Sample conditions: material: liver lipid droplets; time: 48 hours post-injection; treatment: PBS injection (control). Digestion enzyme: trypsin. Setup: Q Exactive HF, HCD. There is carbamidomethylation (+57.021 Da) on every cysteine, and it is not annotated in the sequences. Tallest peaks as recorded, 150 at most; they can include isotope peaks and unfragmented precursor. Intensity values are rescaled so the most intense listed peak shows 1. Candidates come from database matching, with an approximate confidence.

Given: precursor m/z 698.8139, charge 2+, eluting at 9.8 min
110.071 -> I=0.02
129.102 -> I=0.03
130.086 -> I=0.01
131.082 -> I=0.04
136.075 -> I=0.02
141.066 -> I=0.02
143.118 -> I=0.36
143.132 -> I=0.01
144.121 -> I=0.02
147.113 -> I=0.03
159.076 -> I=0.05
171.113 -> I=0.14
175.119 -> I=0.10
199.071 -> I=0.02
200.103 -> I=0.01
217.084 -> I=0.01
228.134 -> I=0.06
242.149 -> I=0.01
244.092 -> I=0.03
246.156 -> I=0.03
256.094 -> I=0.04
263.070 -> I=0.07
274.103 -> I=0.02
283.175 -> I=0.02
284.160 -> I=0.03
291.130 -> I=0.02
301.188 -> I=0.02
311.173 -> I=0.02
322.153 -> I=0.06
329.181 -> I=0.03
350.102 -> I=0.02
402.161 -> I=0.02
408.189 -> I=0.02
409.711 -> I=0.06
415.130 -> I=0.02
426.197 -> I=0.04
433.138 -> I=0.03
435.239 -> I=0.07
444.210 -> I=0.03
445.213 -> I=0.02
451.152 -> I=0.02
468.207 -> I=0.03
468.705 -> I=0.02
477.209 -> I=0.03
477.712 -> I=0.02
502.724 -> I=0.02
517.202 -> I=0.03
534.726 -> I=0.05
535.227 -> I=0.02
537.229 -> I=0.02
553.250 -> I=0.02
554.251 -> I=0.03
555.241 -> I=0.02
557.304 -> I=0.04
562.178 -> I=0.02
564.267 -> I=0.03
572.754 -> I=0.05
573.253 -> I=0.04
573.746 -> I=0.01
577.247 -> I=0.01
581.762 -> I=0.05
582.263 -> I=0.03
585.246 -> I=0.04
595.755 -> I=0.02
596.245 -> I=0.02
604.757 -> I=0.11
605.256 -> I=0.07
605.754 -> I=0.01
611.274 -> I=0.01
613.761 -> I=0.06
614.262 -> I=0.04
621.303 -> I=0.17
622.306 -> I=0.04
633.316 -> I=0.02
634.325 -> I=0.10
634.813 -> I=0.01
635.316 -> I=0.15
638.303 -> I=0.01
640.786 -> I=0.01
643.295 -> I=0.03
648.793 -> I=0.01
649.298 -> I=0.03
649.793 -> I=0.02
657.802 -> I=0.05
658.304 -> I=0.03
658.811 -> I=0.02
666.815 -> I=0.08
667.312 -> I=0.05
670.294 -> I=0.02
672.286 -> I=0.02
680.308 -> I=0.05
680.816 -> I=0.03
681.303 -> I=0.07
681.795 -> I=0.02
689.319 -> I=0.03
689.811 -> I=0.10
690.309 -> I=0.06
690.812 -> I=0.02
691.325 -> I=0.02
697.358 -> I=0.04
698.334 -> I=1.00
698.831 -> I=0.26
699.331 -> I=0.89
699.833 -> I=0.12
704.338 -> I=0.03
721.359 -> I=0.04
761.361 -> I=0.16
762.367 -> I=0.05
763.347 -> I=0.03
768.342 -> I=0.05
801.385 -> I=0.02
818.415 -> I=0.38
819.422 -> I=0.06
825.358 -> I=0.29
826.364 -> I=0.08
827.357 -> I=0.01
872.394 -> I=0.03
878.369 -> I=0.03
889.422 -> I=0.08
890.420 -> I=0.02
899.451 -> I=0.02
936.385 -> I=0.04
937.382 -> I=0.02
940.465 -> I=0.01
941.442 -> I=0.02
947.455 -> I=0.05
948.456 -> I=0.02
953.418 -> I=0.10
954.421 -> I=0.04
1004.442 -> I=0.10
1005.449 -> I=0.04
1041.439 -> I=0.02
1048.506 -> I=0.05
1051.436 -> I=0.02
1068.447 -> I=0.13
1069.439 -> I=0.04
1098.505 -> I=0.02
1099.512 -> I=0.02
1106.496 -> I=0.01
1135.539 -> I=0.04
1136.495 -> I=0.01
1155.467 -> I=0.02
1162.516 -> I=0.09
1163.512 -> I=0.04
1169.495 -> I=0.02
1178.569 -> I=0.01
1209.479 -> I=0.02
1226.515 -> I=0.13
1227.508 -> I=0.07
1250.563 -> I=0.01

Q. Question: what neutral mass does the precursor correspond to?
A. 1395.613 Da, obtained as 2 × (m/z − 1.00728).

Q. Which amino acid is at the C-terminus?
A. That is arginine (R).

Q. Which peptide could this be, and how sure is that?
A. GIGTDQGM[Oxidation]GEIM[Oxidation]R (confidence 99%)

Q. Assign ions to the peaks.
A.
* 143.118 = a2
* 825.358 = y7
* 621.303 = y5
* 761.361 = y7-64
* 171.113 = b2
* 1068.447 = y9
* 1226.515 = y11
* 604.757 = y11-18^2
* 175.119 = y1
* 1004.442 = y9-64
* 953.418 = y8
* 689.811 = prec-18^2
* 1162.516 = y11-64
* 889.422 = y8-64
* 826.364 = y7+i
* 666.815 = prec-64^2
* 605.256 = y11-18^2+i
* 435.239 = y3
* 1227.508 = y11+i
* 613.761 = y11^2
* 690.309 = prec-18^2+i
* 228.134 = b3
* 322.153 = y2
* 667.312 = prec-64^2+i
* 159.076 = int. GT
* 768.342 = y6
* 581.762 = y11-64^2
* 534.726 = y9^2
* 762.367 = y7-64+i
* 622.306 = y5+i
* 256.094 = int. GTD-18
* 1163.512 = y11-64+i
* 614.262 = y11^2+i
* 1005.449 = y9-64+i
* 557.304 = y5-64
* 131.082 = int. GT-28
* 585.246 = y10^2
* 426.197 = b5-18
* 954.421 = y8+i
* 936.385 = y8-17
* 244.092 = int. DQ
* 329.181 = b4
* 704.338 = y6-64
* 554.251 = b6-18
* 582.263 = y11-64^2+i
* 468.207 = y8-18^2
* 444.210 = b5
* 477.209 = y8^2
* 1169.495 = y10
* 690.812 = prec-18^2+2i
* 445.213 = y8-64^2
* 199.071 = int. TD-18
* 274.103 = int. GTD
* 141.066 = int. GT-18
* 468.705 = y8-18^2+i
* 890.420 = y8-64+i
* 144.121 = a2+i
* 555.241 = b6-17
* 535.227 = y9^2+i
* 670.294 = y12^2
* 311.173 = b4-18
* 553.250 = y10-64^2
* 502.724 = y9-64^2
* 301.188 = a4
* 1209.479 = y11-17
* 937.382 = y8-17+i
* 402.161 = int. GTDQ
* 477.712 = y8^2+i
* 217.084 = int. TD
* 605.754 = y11-18^2+2i
* 611.274 = b7-18
* 638.303 = y12-64^2

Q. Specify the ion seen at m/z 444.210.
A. At m/z 444.210: b5, corresponding to the first 5 residues (GIGTD), charge 1+.

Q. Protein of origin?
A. S100/CaBP-9k-type calcium binding subdomain domain-containing protein (s100v2, A0A8D3BGV0), residues 54 to 66; it is shared, with other genes numbering 1.

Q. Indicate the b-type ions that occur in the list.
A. b2, b3, b4 and b5.